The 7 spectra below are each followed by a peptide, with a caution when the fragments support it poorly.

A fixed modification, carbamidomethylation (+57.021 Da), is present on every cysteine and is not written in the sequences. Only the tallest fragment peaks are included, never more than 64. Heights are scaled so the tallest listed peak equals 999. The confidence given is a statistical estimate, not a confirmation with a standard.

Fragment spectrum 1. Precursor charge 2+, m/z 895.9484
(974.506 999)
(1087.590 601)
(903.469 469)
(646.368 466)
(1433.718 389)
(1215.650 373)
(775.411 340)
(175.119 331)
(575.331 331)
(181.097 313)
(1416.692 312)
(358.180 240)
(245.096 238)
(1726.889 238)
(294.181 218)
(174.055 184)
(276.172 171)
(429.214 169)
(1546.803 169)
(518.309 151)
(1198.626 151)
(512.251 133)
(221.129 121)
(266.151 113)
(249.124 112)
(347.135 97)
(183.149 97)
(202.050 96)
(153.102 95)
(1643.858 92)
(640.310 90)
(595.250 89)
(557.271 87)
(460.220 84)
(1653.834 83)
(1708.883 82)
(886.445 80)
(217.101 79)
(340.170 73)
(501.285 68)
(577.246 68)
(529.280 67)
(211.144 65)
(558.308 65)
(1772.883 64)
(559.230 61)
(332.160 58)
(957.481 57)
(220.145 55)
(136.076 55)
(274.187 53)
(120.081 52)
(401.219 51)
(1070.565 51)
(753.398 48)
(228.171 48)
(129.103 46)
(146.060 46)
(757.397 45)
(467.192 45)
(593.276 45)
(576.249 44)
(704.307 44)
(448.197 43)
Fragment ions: 175.119 = y1 +R; 274.187 = y2 +V; 518.309 = y4 +PF; 575.331 = y5 +G; 646.368 = y6 +A; 775.411 = y7 +E; 903.469 = y8 +Q; 974.506 = y9 +A; 1087.590 = y10 +L; 1215.650 = y11 +Q; 1433.718 = y12 +W[+31.9898]; 1546.803 = y13 +L; 1643.858 = y14 +P; 245.096 = b2 +M[+15.9949]P; 358.180 = b3 +L; 576.249 = b4 +W[+31.9898]; 704.307 = b5 +Q; 501.285 = y4-NH3; 558.308 = y5-NH3; 757.397 = y7-H2O; 886.445 = y8-NH3; 957.481 = y9-NH3; 1070.565 = y10-NH3; 1198.626 = y11-NH3; 1416.692 = y12-NH3; 181.097 = b2-CH4SO; 294.181 = b3-CH4SO; 340.170 = b3-H2O; 512.251 = b4-CH4SO; 640.310 = b5-CH4SO; 753.398 = b6-CH4SO; 217.101 = a2; 183.149 = internal PL-CO; 211.144 = internal PL; 332.160 = internal LW[+31.9898]; 347.135 = internal W[+31.9898]Q; 401.219 = internal GPFV; 429.214 = internal PLW[+31.9898]; 460.220 = internal LW[+31.9898]Q; 557.271 = internal PLW[+31.9898]Q; 120.081 = F immonium
Putative peptide: M[+15.9949]PLW[+31.9898]QLAQEAGPFVR, 90%

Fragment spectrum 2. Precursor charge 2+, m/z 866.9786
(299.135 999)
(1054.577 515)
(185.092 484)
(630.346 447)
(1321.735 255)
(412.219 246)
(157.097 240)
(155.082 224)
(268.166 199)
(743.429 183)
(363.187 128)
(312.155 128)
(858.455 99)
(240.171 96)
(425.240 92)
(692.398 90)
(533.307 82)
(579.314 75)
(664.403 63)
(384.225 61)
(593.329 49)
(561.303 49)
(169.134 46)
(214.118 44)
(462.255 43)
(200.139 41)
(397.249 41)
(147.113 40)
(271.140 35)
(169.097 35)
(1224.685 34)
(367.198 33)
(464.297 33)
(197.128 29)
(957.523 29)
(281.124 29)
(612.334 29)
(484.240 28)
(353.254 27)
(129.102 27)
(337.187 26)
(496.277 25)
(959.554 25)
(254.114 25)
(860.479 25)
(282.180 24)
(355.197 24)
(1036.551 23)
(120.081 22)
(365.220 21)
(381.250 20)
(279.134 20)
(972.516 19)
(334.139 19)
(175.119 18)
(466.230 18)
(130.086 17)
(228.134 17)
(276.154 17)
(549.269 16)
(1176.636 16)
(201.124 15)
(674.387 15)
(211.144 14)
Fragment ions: 147.113 = y1 +K; 276.154 = y2 +E; 363.187 = y3 +S; 462.255 = y4 +V; 630.346 = y6 +PA; 743.429 = y7 +L; 858.455 = y8 +D; 957.523 = y9 +V; 1054.577 = y10 +P; 1224.685 = y12 +GL; 1321.735 = y13 +P; 185.092 = b2 +[+27.9949]-GV; 299.135 = b3 +N; 412.219 = b4 +L; 129.102 = y1-H2O; 130.086 = y1-NH3; 612.334 = y6-H2O; 281.124 = b3-H2O; 549.269 = b6-NH3; 972.516 = b10-H2O; 157.097 = a2; 271.140 = a3; 384.225 = a4; 155.082 = internal PG; 169.097 = internal PA; 169.134 = internal PV-CO; 197.128 = internal PV; 200.139 = internal NL-CO; 211.144 = internal LP; 214.118 = internal VN; 228.134 = internal NL; 268.166 = internal LPG; 282.180 = internal LPA; 312.155 = internal PVD; 355.197 = internal PAVS; 365.220 = internal PGLP; 381.250 = internal LPGL; 425.240 = internal LPVD; 484.240 = internal PAVSE; 579.314 = internal PGLPVD; 593.329 = internal PVDLPA
Putative peptide: [+27.9949]-GVNLPGLPVDLPAVSEK, 80% or [+27.9949]-GVNLPGIPVDLPAVSEK, 5%

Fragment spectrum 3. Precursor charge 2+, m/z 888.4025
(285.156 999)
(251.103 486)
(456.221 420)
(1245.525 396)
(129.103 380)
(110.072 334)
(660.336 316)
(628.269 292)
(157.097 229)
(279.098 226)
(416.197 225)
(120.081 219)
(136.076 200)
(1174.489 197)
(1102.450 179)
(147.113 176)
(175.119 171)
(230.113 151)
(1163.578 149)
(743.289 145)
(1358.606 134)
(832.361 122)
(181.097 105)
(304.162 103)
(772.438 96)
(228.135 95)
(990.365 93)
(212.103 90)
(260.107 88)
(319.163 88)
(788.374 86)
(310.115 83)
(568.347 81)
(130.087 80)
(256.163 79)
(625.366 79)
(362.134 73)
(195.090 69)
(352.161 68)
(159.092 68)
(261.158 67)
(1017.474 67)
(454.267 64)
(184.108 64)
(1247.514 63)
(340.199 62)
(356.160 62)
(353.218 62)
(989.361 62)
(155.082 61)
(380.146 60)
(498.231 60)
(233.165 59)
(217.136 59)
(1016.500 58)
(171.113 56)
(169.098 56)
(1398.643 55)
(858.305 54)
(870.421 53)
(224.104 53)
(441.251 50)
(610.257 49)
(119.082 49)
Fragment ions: 147.113 = y1 +K; 319.163 = y3 +GD; 456.221 = y4 +H; 628.269 = y6 +GD; 989.361 = y9 +MDD; 1102.450 = y10 +L; 157.097 = b2 +GV; 285.156 = b3 +Q; 416.197 = b4 +M; 130.087 = y1-NH3; 610.257 = y6-H2O; 129.103 = a2; 228.135 = internal VQ; 260.107 = internal QM; 310.115 = internal GDH; 110.072 = H immonium; 990.365 = y9 isotope
Putative peptide: GVQMIAALMDDGDHGDK isolated at M+3, 99%

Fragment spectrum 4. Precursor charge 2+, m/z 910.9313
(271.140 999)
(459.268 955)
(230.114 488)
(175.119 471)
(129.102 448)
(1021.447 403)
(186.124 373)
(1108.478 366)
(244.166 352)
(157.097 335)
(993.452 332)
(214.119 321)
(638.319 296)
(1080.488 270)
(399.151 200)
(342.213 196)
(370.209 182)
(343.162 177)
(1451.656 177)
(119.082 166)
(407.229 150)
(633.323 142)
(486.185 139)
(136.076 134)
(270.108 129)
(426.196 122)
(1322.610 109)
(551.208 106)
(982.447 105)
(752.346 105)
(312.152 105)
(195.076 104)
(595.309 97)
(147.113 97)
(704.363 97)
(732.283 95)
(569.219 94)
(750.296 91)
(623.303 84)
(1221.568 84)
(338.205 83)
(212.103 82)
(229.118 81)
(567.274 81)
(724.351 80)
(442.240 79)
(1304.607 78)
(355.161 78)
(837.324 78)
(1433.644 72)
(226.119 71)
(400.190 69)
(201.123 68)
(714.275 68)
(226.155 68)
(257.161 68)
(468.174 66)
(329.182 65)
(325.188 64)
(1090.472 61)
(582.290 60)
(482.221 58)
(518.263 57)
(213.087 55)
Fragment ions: 147.113 = y1 +K; 244.166 = y2 +P; 407.229 = y3 +Y; 623.303 = y5 +S[+27.9949]T; 752.346 = y6 +E; 1021.447 = y9 +PGD; 1108.478 = y10 +S; 1221.568 = y11 +I; 1322.610 = y12 +T; 1451.656 = y13 +E; 157.097 = b2 +GV; 271.140 = b3 +N; 370.209 = b4 +V; 226.155 = y2-H2O; 1090.472 = y10-H2O; 1304.607 = y12-H2O; 1433.644 = y13-H2O; 482.221 = b5-NH3; 582.290 = b6-H2O; 129.102 = a2; 342.213 = a4; 270.108 = internal PGD; 343.162 = internal NVE; 399.151 = internal PGDE; 136.076 = Y immonium
Putative peptide: GVNVETISPGDES[+27.9949]TYPK, 45% or GVNVETISPGDEST[+27.9949]YPK, 25% or GVNVETIS[+27.9949]PGDESTYPK, 10%

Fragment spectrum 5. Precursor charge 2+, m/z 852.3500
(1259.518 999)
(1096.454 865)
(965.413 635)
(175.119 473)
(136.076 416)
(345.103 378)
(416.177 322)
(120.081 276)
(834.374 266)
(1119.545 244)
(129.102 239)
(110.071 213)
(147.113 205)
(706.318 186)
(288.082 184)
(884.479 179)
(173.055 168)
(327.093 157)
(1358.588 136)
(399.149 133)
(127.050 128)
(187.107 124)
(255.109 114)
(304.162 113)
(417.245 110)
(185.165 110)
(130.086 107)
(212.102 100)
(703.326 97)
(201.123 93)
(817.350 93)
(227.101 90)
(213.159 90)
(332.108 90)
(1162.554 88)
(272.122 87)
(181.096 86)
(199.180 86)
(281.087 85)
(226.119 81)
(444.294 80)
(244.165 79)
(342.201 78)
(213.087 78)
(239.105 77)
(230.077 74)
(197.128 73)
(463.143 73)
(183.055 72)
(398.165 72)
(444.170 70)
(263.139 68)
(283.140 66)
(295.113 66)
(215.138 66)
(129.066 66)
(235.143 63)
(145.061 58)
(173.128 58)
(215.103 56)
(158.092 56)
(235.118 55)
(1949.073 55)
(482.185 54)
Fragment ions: 175.119 = y1 +R; 304.162 = y2 +E; 417.245 = y3 +L; 706.318 = y5 +CE; 834.374 = y6 +Q; 965.413 = y7 +M; 1096.454 = y8 +M; 1259.518 = y9 +Y; 1358.588 = y10 +V; 173.055 = b2 +GN[+0.9840]; 230.077 = b3 +G; 345.103 = b4 +D; 444.170 = b5 +V; 158.092 = y1-NH3; 817.350 = y6-NH3; 327.093 = b4-H2O; 145.061 = a2; 416.177 = a5; 187.107 = internal DV-CO; 215.103 = internal DV; 235.143 = internal VY-CO; 263.139 = internal VY; 272.122 = internal GDV; 288.082 = internal N[+0.9840]GD; 295.113 = internal YM; 136.076 = Y immonium
Putative peptide: GN[+0.9840]GDVYMMQCELER isolated at M+1, 90%

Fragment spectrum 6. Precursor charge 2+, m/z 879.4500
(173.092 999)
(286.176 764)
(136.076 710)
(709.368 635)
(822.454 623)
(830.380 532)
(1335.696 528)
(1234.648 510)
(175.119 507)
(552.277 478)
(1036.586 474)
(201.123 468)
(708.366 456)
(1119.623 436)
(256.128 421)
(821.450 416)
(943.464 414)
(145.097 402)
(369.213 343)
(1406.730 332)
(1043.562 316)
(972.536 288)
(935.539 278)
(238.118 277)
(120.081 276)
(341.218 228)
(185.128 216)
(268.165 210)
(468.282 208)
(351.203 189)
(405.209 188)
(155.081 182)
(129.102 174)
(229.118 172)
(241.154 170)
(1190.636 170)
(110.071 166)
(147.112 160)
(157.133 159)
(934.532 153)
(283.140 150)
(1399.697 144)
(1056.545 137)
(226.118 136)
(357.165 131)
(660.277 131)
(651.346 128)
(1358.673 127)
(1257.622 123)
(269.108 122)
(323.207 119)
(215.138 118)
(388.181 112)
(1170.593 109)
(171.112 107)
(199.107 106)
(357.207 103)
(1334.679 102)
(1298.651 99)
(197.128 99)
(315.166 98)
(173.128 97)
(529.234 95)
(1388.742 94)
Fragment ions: 175.119 = y1 +R; 405.209 = y3 +TE; 552.277 = y4 +F; 651.346 = y5 +V; 708.366 = y6 +G; 821.450 = y7 +I; 934.532 = y8 +I; 173.092 = b2 +TA; 286.176 = b3 +L; 388.181 = y3-NH3; 155.081 = b2-H2O; 268.165 = b3-H2O; 145.097 = a2; 120.081 = F immonium; 709.368 = y6 isotope; 822.454 = y7 isotope; 935.539 = y8 isotope
Putative peptide: TALATDM[+15.9949]TIIGVFTER isolated at M+3, 90%

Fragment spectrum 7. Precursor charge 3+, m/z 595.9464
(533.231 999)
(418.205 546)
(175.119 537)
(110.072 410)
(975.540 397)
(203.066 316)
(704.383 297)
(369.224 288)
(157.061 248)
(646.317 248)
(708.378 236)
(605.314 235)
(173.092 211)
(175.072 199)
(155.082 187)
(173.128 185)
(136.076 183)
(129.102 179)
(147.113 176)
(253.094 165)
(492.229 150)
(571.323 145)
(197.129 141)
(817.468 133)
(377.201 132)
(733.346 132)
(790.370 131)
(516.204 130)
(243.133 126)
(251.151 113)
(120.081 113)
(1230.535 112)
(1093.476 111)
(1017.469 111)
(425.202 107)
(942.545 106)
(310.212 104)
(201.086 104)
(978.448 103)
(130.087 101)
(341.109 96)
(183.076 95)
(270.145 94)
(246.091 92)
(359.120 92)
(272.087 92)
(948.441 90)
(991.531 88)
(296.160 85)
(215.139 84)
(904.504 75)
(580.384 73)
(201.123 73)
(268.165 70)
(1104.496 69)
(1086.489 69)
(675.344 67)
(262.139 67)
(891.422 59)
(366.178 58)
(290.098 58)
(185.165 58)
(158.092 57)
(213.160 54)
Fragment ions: 175.119 = y1 +R; 418.205 = y3 +NE; 533.231 = y4 +N[+0.9840]; 646.317 = y5 +I; 733.346 = y6 +S; 978.448 = y9 +TGS; 1093.476 = y10 +D; 1230.535 = y11 +H; 201.086 = b2 +EA; 158.092 = y1-NH3; 516.204 = y4-NH3; 183.076 = b2-H2O; 296.160 = b3-H2O; 425.202 = b4-H2O; 675.344 = b6-H2O; 790.370 = b7-H2O; 891.422 = b8-H2O; 948.441 = b9-H2O; 173.092 = a2; 157.061 = internal SS-H2O; 173.128 = internal SI-CO; 175.072 = internal SS; 201.123 = internal SI; 215.139 = internal LE-CO; 243.133 = internal LE; 251.151 = internal LH; 253.094 = internal HD; 341.109 = internal N[+0.9840]NE-H2O; 359.120 = internal N[+0.9840]NE; 366.178 = internal LHD; 110.072 = H immonium
Putative peptide: EALELHDTGSSIN[+0.9840]NER, 98%

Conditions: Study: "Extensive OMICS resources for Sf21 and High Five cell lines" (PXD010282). Organisms in this study: Spodoptera frugiperda and Trichoplusia ni. Proteins were subjected to digestion with trypsin. These are deconvoluted peaks, so an ion of higher charge, the precursor included, can appear at its 1+ m/z.